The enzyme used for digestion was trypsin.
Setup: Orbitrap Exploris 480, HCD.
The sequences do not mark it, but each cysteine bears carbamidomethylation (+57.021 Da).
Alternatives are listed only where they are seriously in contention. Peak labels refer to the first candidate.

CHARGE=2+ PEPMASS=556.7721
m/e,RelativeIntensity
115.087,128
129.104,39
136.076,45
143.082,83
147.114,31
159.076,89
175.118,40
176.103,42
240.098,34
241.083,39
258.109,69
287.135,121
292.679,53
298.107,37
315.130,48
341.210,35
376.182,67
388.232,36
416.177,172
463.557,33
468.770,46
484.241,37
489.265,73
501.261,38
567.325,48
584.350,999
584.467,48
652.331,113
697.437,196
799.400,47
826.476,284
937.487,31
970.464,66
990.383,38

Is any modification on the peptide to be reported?
None to report.

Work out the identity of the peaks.
y1 147.114 | y3 376.182 | y4 489.265 | y5 652.331 | y6 799.400 | y8 970.464 | b2 143.082 | y1-H2O 129.104 | a2 115.087 | imm(Y) 136.076

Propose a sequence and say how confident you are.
{"AAGNFYINDK": "99%"}